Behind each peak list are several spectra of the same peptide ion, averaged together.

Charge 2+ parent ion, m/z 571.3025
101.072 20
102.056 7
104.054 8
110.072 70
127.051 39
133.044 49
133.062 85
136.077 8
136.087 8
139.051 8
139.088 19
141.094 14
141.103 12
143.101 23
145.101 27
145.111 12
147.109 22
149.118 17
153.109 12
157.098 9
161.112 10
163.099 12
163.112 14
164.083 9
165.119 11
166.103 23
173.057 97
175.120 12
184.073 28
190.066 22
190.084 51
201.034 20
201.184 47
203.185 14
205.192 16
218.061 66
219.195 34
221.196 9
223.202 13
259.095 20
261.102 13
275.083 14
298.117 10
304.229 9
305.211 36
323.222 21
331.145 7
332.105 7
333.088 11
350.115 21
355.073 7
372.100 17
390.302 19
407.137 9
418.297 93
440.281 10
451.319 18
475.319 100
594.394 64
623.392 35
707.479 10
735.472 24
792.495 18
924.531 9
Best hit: (+304.21)-IGFIGC(+57.02)GN
Conf.: almost certain, 99%
PTMs: an iTRAQ 8-plex tag on the N-terminus and carbamidomethylation on C6
Chemical formula: C43[13C]7H80N13[15N]O14S
Intensity explained: 45%
Bond coverage: 6 of 7
From protein: Pyrroline-5-carboxylate reductase (proC, P0A9L8)
Protein positions: 5-12
Protein's organism: Escherichia coli
Stretches of unproven order: F3-I4
Marked peaks: 133.044 = Imm-C(cam) | 133.062 = y1 | 173.057 = y2-NH3 | 190.084 = y2 | 275.083 = internal GC(+57.02)G | 305.211 = whole tag | 331.145 = internal IGC(+57.02) | 332.105 = y3-H2O | 333.088 = y3-NH3 | 350.115 = y3 | 390.302 = a1 | 407.137 = y4 | 418.297 = b1 | 475.319 = b2 | 594.394 = a3 | 707.479 = a4 | 735.472 = b4 | 792.495 = b5

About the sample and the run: The biological material was derived from Escherichia coli. Fragmentation by HCD.